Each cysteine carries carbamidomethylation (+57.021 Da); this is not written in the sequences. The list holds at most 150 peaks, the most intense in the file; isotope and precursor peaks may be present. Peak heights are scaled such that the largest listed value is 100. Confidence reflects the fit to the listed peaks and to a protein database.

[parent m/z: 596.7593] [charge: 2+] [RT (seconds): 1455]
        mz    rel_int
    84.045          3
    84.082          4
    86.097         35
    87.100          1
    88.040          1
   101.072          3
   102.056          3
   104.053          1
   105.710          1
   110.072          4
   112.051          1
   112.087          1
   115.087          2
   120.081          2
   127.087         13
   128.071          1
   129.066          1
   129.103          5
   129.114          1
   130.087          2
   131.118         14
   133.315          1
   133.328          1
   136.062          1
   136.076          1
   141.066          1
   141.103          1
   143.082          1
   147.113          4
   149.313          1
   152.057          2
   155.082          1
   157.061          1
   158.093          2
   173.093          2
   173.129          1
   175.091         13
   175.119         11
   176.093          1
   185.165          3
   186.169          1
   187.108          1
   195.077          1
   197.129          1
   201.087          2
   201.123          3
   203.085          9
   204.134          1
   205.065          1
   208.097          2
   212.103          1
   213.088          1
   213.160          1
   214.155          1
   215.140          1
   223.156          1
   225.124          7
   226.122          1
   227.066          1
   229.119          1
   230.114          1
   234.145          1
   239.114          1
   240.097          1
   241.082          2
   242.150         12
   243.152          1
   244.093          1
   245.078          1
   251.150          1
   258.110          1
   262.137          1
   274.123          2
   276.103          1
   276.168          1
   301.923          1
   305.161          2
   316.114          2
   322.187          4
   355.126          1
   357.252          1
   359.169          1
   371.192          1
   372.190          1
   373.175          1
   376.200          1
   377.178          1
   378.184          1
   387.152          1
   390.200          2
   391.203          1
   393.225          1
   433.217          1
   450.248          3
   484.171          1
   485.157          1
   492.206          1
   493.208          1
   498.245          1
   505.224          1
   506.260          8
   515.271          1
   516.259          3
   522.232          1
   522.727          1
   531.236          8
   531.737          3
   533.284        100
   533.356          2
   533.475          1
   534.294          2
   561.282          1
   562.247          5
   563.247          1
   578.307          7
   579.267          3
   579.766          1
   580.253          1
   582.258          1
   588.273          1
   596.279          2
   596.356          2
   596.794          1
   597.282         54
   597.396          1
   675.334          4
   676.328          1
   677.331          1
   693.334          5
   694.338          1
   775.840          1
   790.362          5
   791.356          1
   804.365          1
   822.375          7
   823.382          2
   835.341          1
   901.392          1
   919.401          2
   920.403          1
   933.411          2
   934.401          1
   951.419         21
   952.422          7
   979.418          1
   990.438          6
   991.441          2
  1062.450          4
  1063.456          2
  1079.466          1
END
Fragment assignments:
Imm-E-H2O: 84.045
Imm-K-NH3: 84.082
Imm-L/I: 86.097
Imm-L/I iso1: 87.100
Imm-D: 88.040
Imm-Q: 101.072
Imm-E: 102.056
Imm-M: 104.053
y1-H2O: 129.103
y1-NH3: 130.087
y1: 147.113
a2: 175.091
a2 iso1: 176.093
b2: 203.085
y2: 262.137
b3: 274.123
internal-AED: 316.114
y3-H2O: 372.190
y3-NH3: 373.175
y3: 390.200
y3 iso1: 391.203
y4: 505.224
y5: 562.247
y5 iso1: 563.247
y6: 675.334
y7: 790.362
y8-H2O: 901.392
y8: 919.401
y8 iso1: 920.403
y9: 990.438
y9 iso1: 991.441
Peptide: AMAEDLGDQDK, 99%
Precursor mass error: -3.1 ppm
Bond coverage: 9 of 10
Species: Homo sapiens
Residues the ladder does not order: A1-M2
Apparently also in the isolation window: LQEEDQQFR [z=2] - y1 175.119, b2 242.150, y2 322.187, b3 371.192, y3 450.248, y4 578.307, y5 693.334, y6 822.375, y7 951.419

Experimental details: Source species: Homo sapiens. The study maps proteins released by human myeloid cells undergoing TNF-induced apoptosis or necroptosis using label-free proteomics in time-course experiments. These runs are total proteomes of cells treated with vehicle, a caspase inhibitor, or TNF plus a SMAC mimetic for 1 to 7 hours. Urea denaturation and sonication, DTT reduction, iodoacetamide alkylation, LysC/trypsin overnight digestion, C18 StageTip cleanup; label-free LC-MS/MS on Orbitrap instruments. The proteins underwent trypsin digestion. For these spectra the fragmentation method was HCD.